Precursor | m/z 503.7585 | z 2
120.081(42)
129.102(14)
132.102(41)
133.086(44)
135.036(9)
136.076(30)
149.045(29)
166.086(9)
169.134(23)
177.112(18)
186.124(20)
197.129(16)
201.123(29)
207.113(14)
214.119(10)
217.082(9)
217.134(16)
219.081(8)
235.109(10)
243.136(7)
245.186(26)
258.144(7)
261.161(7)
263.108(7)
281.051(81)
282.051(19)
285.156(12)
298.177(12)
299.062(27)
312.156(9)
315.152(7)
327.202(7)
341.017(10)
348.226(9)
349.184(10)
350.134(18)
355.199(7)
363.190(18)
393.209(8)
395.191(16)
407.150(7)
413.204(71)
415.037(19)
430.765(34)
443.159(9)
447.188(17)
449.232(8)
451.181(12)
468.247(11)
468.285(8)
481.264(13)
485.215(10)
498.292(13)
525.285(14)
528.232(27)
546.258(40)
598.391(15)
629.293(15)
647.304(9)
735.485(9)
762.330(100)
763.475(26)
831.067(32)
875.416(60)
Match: YADPVTDLL
Conf.: 0.99
PTMs: none | Chemical formula: C46H71N9O16 | Calculated mass: 1005.5019 Da | Precursor error: +0.6 ppm | Intensity explained: 36% | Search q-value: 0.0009 | Source protein: Carboxy-terminal domain RNA polymerase II polypeptide A small phosphatase 2 (CTDSP2, O14595) | Protein positions: 169-177 | Protein's organism: Homo sapiens | Observed mass: 1005.502 Da | Order not shown by the fragments: Y1-A2
Peaks accounted for:
120.081(42) <unassigned>
129.102(14) <unassigned>
132.102(41) <y1>
133.086(44) <unassigned>
135.036(9) <unassigned>
136.076(30) <Imm-Y>
149.045(29) <unassigned>
166.086(9) <unassigned>
169.134(23) <unassigned>
177.112(18) <unassigned>
186.124(20) <unassigned>
197.129(16) <unassigned>
201.123(29) <unassigned>
207.113(14) <a2>
214.119(10) <unassigned>
217.082(9) <unassigned>
217.134(16) <unassigned>
219.081(8) <unassigned>
235.109(10) <b2>
243.136(7) <unassigned>
245.186(26) <y2>
258.144(7) <unassigned>
261.161(7) <unassigned>
263.108(7) <unassigned>
281.051(81) <unassigned>
282.051(19) <unassigned>
285.156(12) <unassigned>
298.177(12) <internal PVT>
299.062(27) <unassigned>
312.156(9) <internal DPV>
315.152(7) <unassigned>
327.202(7) <unassigned>
341.017(10) <unassigned>
348.226(9) <unassigned>
349.184(10) <unassigned>
350.134(18) <b3>
355.199(7) <unassigned>
363.190(18) <unassigned>
393.209(8) <unassigned>
395.191(16) <unassigned>
407.150(7) <unassigned>
413.204(71) <internal DPVT>
415.037(19) <unassigned>
430.765(34) <unassigned>
443.159(9) <unassigned>
447.188(17) <b4>
449.232(8) <unassigned>
451.181(12) <unassigned>
468.247(11) <unassigned>
468.285(8) <unassigned>
481.264(13) <unassigned>
485.215(10) <unassigned>
498.292(13) <unassigned>
525.285(14) <unassigned>
528.232(27) <unassigned>
546.258(40) <b5>
598.391(15) <unassigned>
629.293(15) <b6-H2O>
647.304(9) <b6>
735.485(9) <unassigned>
762.330(100) <b7>
763.475(26) <unassigned>
831.067(32) <unassigned>
875.416(60) <b8>

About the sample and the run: This sample is of Homo sapiens origin. Recorded for this sample: material: primary tumor tissue (rectum); clinical group: rectum adenocarcinoma; extract: HLA class I peptides (W6/32 immunoprecipitation). Data were acquired on peptides that had not been treated with a protease. Instrument | Orbitrap Ascend.